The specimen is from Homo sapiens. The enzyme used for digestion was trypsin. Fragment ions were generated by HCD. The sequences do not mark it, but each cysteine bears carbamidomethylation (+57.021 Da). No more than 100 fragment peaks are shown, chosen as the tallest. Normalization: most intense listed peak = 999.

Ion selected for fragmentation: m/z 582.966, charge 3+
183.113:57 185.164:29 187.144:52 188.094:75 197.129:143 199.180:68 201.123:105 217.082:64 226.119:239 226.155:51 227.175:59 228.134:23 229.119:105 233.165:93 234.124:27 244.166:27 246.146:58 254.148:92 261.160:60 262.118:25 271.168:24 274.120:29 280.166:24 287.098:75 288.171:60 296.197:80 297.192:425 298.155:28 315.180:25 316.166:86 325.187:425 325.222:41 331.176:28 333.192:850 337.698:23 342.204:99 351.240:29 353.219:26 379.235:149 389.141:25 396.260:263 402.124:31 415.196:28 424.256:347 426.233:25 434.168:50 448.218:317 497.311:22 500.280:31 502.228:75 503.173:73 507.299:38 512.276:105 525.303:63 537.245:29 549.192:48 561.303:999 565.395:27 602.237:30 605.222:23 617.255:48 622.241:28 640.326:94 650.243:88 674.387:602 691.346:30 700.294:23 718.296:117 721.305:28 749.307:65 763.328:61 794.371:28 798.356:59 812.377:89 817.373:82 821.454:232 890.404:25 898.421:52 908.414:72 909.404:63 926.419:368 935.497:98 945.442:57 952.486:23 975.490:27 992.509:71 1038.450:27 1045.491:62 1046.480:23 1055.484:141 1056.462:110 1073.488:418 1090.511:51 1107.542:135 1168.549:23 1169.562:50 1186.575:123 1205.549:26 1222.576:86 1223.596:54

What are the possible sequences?
AGPVVTDN[+0.9840]GNFILDWK
How sure: near certain, 99%

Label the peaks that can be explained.
m/z 561.303: y4+
m/z 333.192: y2+
m/z 674.387: y5+
m/z 325.187: b4+
m/z 297.192: a4+
m/z 1073.488: b11+
m/z 926.419: b10+
m/z 424.256: b5+
m/z 448.218: y3+
m/z 396.260: a5+
m/z 226.119: b3+
m/z 821.454: y6+
m/z 197.129: int(PV)
m/z 1055.484: b11-H2O+
m/z 1107.542: y9+
m/z 1186.575: b12+
m/z 1056.462: b11-NH3+
m/z 229.119: int(LD)
m/z 201.123: int(VT)
m/z 342.204: int(ILD)
m/z 935.497: y7+
m/z 640.326: b7+
m/z 233.165: int(FI-CO)
m/z 254.148: int(GPV)
m/z 812.377: b9+
m/z 316.166: y2-NH3+
m/z 1222.576: y10+
m/z 296.197: int(PVV)
m/z 287.098: int(N[+0.9840]GN)
m/z 908.414: b10-H2O+
m/z 992.509: y8+
m/z 199.180: int(IL-CO)
m/z 217.082: int(TD)
m/z 525.303: b6+
m/z 1045.491: a11+
m/z 261.160: int(FI)
m/z 227.175: int(IL)
m/z 183.113: int(VT-H2O)
m/z 898.421: a10+
m/z 1090.511: y9-NH3+
m/z 434.168: int(N[+0.9840]GNF)
m/z 402.124: int(DN[+0.9840]GN)
m/z 794.371: b9-H2O+
m/z 415.196: int(LDW)
m/z 234.124: int(NF-CO)
m/z 975.490: y8-NH3+
m/z 1205.549: y10-NH3+
m/z 353.219: int(GPVV)
m/z 262.118: int(NF)
m/z 315.180: y2-H2O+
m/z 337.698: y5++
m/z 497.311: a6+

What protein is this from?
Ribose-5-phosphate isomerase (RPIA, P49247), residues 246 to 261.

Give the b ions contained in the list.
b3, b4, b5, b6, b7, b9, b10, b11 and b12.